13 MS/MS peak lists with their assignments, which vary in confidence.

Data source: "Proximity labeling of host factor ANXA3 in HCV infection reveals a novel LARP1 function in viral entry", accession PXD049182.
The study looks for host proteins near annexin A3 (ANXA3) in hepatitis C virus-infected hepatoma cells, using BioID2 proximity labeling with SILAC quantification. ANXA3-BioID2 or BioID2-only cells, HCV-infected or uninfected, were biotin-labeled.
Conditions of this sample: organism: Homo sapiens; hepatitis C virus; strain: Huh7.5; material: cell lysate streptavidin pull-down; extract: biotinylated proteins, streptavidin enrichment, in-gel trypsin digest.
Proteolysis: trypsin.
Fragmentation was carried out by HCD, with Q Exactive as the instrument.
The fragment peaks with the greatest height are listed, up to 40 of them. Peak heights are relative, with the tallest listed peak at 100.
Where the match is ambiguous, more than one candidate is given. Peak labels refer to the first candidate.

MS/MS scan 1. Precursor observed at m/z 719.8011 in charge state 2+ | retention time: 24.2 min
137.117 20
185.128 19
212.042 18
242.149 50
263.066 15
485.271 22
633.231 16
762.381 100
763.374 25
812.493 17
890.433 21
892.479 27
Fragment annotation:
- y1 +R(+10.01), 185.128
- y2 +G, 242.149
- y5 +GSV, 485.271
- y8 +GGY, 762.381
- y9 +Q, 890.433
Leading candidate: DGM(+15.99)DNQGGYGSVGR(+10.01)
Probability: 0.90
Mods: oxidation on M3 and a heavy SILAC label on R14
Chemical formula: C49[13C]6H85N15[15N]4O24S
Calculated mass: 1437.5818 Da
Precursor neutral mass: 1437.588 Da

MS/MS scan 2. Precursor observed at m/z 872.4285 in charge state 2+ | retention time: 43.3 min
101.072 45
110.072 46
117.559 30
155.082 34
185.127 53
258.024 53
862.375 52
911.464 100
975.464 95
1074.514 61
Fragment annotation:
- y1 +R(+10.01), 185.127
- y7, 862.375
- y8 +L, 975.464
- y9 +V, 1074.514
- y8-CH4SO, 911.464
- b2-H2O, 155.082
- immonium Q, 101.072
Leading candidate: TAGPQSQVLC(+57.02)GVVM(+15.99)DR(+10.01)
Probability: 0.90
Mods: carbamidomethylation on C10, oxidation on M14 and a heavy SILAC label on R16
Chemical formula: C64[13C]6H120N18[15N]4O25S2
Calculated mass: 1742.8319 Da
Precursor neutral mass: 1742.842 Da

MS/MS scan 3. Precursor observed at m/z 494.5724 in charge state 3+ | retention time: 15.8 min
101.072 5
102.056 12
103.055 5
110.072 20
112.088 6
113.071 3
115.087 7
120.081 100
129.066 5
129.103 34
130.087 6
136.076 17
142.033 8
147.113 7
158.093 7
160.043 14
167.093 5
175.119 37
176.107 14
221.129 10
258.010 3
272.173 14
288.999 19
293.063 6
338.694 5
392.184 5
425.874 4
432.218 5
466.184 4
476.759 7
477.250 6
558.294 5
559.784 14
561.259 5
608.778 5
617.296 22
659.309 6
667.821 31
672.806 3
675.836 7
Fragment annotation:
- y1 +R, 175.119
- y3 +QE, 432.218
- y4 +E, 561.259
- y8^2, 559.784
- y9^2 +D, 617.296
- y10^2 +T, 667.821
- y1-NH3, 158.093
- y9-NH3^2, 608.778
- y10-NH3^2, 659.309
- a2, 221.129
- immonium Q, 101.072
- immonium E, 102.056
- immonium R-NH3, 112.088
- immonium F, 120.081
Leading candidate: FTDTRK(+57.02)DEQER
Probability: 0.40
Alternative assignments: FTDTRKD(+57.02)EQER, 0.25
Too few site-determining ions to place the modification firmly.
Precursor neutral mass: 1480.695 Da

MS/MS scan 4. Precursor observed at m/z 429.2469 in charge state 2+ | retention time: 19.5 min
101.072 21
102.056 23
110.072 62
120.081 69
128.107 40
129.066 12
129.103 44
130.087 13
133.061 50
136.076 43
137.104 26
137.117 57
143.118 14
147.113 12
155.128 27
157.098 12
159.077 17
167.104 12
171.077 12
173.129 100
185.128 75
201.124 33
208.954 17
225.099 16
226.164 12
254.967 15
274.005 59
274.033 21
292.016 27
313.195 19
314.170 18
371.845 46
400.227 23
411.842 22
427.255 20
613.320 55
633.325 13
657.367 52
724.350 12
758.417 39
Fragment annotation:
- y1 +K(+8.01), 155.128
- y2 +A, 226.164
- y3 +S, 313.195
- y4 +S, 400.227
- y7 +GSL, 657.367
- y8 +T, 758.417
- b2 +VT, 201.124
- y1-H2O, 137.117
- a2, 173.129
Leading candidate: VTGSLSSAK(+8.01)
Probability: 0.99
Mods: a heavy SILAC label on K9
Chemical formula: C29[13C]6H64N8[15N]2O14
Calculated mass: 856.4745 Da
Precursor neutral mass: 856.479 Da

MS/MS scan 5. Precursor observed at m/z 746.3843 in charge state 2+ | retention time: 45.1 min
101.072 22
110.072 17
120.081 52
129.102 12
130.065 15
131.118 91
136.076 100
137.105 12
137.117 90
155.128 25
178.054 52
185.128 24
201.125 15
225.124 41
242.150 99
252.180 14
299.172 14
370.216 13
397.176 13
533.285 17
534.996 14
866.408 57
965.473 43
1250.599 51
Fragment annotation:
- y1 +K(+8.01), 155.128
- y3 +QS, 370.216
- y4 +Y, 533.285
- y7 +AFD, 866.408
- y8 +V, 965.473
- b2 +LQ, 242.150
- b3 +G, 299.172
- b11, 1250.599
- y1-H2O, 137.117
- b2-NH3, 225.124
- immonium Q, 101.072
- immonium F, 120.081
- immonium Y, 136.076
Leading candidate: LQGEVVAFDYQSK(+8.01)
Probability: 0.99
Mods: a heavy SILAC label on K13
Chemical formula: C61[13C]6H102N14[15N]2O22
Calculated mass: 1490.7497 Da
Precursor neutral mass: 1490.754 Da

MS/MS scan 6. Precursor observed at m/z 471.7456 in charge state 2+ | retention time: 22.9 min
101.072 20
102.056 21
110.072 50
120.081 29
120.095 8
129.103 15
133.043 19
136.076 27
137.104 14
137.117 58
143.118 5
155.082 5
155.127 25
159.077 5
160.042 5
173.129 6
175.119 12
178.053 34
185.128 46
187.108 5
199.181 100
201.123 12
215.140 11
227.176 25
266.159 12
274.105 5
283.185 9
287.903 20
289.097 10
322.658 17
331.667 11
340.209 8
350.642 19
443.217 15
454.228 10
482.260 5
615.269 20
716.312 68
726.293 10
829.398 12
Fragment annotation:
- y1 +K(+8.01), 155.127
- y2 +Q, 283.185
- y3 +C(+57.02), 443.217
- y5 +GD, 615.269
- y6 +T, 716.312
- y7 +L, 829.398
- b2 +LL, 227.176
- y1-H2O, 137.117
- y2-NH3, 266.159
- b5-H2O, 482.260
- a2, 199.181
- internal TGD, 274.105
- immonium Q, 101.072
- immonium C(cam), 133.043
Leading candidate: LLTGDC(+57.02)QK(+8.01)
Probability: 0.99
Mods: carbamidomethylation on C6 and a heavy SILAC label on K8
Chemical formula: C32[13C]6H67N9[15N]2O14S
Calculated mass: 941.4732 Da
Precursor neutral mass: 941.477 Da

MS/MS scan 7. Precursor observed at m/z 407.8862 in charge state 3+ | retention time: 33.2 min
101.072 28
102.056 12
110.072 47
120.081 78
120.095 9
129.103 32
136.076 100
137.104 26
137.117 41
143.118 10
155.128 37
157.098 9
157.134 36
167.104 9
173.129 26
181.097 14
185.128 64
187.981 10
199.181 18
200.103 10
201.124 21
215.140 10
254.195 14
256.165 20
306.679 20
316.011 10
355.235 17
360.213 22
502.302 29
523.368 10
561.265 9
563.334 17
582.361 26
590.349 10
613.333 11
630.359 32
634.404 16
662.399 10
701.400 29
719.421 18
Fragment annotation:
- y1 +R(+10.01), 185.128
- y4^2 +VNL, 256.165
- y5 +A, 582.361
- y6 +H, 719.421
- y6^2, 360.213
- immonium H, 110.072
Leading candidate: AC(+57.02)SAIHAVNLR(+10.01)
Probability: 0.55
Precursor neutral mass: 1220.637 Da

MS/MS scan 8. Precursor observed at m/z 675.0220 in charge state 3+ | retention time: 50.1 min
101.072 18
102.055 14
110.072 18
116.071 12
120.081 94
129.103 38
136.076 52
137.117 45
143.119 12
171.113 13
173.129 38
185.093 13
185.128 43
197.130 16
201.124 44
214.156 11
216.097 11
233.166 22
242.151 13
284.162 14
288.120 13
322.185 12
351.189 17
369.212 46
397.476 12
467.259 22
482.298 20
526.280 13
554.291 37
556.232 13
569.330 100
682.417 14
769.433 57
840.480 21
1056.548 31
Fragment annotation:
- y1 +R(+10.01), 185.128
- y3 +PS, 369.212
- y4 +L, 482.298
- y5 +S, 569.330
- y6 +L, 682.417
- y7 +S, 769.433
- y8 +A, 840.480
- y10 +TD, 1056.548
- a1, 101.072
- internal SL-CO, 173.129
- internal PS, 185.093
- internal SL, 201.124
- internal TDA, 288.120
- immonium E, 102.055
- immonium F, 120.081
Leading candidate: QK(+8.01)EFDPTITDASLSLPSR(+10.01)
Probability: 0.90
Mods: a heavy SILAC label on K2 and a heavy SILAC label on R18
Chemical formula: C75[13C]12H141N17[15N]6O31
Calculated mass: 2022.0389 Da
Precursor neutral mass: 2022.044 Da

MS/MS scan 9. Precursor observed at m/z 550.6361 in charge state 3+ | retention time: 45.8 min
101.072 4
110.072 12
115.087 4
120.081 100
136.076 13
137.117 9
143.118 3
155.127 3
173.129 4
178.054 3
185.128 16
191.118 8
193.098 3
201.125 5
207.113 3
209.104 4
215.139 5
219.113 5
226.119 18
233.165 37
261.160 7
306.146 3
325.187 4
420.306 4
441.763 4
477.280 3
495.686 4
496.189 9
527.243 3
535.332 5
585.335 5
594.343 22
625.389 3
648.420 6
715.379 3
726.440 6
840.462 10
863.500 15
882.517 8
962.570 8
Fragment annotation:
- y1 +R(+10.01), 185.128
- y5, 625.389
- y6 +T, 726.440
- y7 +H, 863.500
- y8 +V, 962.570
- y10^2 +PQ, 594.343
- b2 +FL, 261.160
- y10-H2O^2, 585.335
- a2, 233.165
- internal LS-CO, 173.129
- internal LS, 201.125
- internal PQ, 226.119
- internal PQV, 325.187
- immonium Q, 101.072
- immonium H, 110.072
- immonium F, 120.081
Leading candidate: FLSDPQVHTVLVER(+10.01)
Probability: 0.99
Mods: a heavy SILAC label on R14
Chemical formula: C68[13C]6H118N16[15N]4O22
Calculated mass: 1648.8812 Da
Precursor neutral mass: 1648.886 Da

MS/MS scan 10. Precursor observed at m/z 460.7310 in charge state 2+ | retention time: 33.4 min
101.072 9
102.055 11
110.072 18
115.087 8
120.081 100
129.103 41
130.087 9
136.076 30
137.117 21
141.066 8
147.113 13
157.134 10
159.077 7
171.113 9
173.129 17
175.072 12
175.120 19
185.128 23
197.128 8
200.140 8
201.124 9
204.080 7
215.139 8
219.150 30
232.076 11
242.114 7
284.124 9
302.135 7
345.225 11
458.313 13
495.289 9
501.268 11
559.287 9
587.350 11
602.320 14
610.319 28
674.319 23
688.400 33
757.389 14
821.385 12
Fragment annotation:
- y1 +R(+10.01), 185.128
- y4 +M(+15.99)LN, 559.287
- y5 +D, 674.319
- y6 +F, 821.385
- y4-CH4SO, 495.289
- y5-CH4SO, 610.319
- y6-CH4SO, 757.389
- a2, 219.150
- immonium F, 120.081
Leading candidate: VFDM(+15.99)LNR(+10.01)
Probability: 0.75
Precursor neutral mass: 919.447 Da

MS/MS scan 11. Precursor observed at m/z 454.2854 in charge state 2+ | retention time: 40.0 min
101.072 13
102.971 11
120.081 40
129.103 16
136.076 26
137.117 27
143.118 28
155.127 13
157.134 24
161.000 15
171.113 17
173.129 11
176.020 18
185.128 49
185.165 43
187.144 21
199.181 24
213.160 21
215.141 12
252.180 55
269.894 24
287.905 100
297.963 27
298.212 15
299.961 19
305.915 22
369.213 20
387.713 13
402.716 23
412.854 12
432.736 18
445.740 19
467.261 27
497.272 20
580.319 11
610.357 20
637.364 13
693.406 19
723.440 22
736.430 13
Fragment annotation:
- y3 +PSR(+10.01), 369.213
- y4 +Q, 497.272
- y5 +I, 610.357
- b2 +LA, 185.128
- b3 +L, 298.212
- b7, 723.440
- a2, 157.134
- immonium Q, 101.072
Leading candidate: LALIQPSR(+10.01)
Probability: 0.99
Mods: a heavy SILAC label on R8
Chemical formula: C34[13C]6H72N8[15N]4O11
Calculated mass: 906.5526 Da
Precursor neutral mass: 906.556 Da

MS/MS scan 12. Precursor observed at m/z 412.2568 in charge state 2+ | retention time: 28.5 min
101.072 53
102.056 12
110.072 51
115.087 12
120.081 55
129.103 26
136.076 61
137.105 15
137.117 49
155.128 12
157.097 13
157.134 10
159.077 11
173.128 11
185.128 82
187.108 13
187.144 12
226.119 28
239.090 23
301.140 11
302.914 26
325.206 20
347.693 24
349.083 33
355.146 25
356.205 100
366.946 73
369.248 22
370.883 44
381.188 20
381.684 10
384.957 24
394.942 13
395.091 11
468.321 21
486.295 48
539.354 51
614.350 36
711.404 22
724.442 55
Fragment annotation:
- y1 +R(+10.01), 185.128
- y3 +AL, 369.248
- y4 +V, 468.321
- y5 +A, 539.354
- y7 +GQ, 724.442
- b2 +VG, 157.097
- a2, 129.103
- immonium Q, 101.072
Leading candidate: VGQAVALR(+10.01)
Probability: 0.99
Mods: a heavy SILAC label on R8
Chemical formula: C29[13C]6H64N8[15N]4O10
Calculated mass: 822.4951 Da
Precursor neutral mass: 822.499 Da

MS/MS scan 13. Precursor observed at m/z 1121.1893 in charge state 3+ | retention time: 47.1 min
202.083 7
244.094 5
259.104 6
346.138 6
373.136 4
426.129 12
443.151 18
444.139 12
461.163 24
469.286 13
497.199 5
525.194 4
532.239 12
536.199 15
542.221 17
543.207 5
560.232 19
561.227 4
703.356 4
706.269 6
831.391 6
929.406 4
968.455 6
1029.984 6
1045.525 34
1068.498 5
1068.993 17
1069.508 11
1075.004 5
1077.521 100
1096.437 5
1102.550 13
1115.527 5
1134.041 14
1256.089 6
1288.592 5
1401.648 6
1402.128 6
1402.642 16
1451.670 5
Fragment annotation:
- y5, 469.286
- y7 +SM(+15.99), 703.356
- y20^2, 1077.521
- y25^2, 1401.648
- b3 +SGN, 259.104
- b4 +S, 346.138
- b5 +D, 461.163
- b6 +V, 560.232
- y20-CH4SO^2, 1045.525
- b5-H2O, 443.151
- b5-NH3, 444.139
- b6-H2O, 542.221
- b6-NH3, 543.207
- b7-NH3, 706.269
- a6, 532.239
- internal NS, 202.083
- internal EN, 244.094
- internal ENE, 373.136
- internal YENE, 536.199
Leading candidate: SGNSDVYENEIPGGQYTNLHFQAHSM(+15.99)GLGSK(+8.01)
Probability: 0.90
Mods: oxidation on M26 and a heavy SILAC label on K31
Chemical formula: C137[13C]6H213N39[15N]2O51S
Calculated mass: 3360.5197 Da
Precursor neutral mass: 3360.546 Da